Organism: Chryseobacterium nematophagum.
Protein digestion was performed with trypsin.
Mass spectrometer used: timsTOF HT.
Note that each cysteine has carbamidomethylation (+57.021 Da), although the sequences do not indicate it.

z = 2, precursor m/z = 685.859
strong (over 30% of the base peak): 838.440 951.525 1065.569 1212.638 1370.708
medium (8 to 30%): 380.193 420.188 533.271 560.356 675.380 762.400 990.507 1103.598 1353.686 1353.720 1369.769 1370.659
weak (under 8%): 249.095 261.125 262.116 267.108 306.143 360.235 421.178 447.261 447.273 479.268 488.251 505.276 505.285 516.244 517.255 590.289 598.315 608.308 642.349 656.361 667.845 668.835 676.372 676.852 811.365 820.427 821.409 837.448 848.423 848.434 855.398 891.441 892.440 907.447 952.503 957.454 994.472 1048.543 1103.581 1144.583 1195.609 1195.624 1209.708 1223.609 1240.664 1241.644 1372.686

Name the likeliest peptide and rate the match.
SAFNIYDLSGKR
Posterior probability: 0.99

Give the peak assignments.
y3 360.235, y4 447.273, y5 560.356, y6 675.380, y7 838.440, y8 951.525, y9 1065.569, y10 1212.638, y11^2+ 642.349, b3 306.143, b4 420.188, b5 533.271, b7 811.365, y7-H2O 820.427, y7-NH3 821.409, y9-NH3 1048.543, y10-NH3 1195.609, y10-NH3^2+ 598.315, b5-NH3 516.244, b11-NH3^2+ 590.289, a5 505.276, precursor-H2O^2+ 676.852, precursor 1370.708
Probably co-isolated: EHLVEATNTEVK [z=2] - b2 267.108, b3 380.193, b5 608.308, y7 762.400, y8 891.441, y9 990.507, y10 1103.598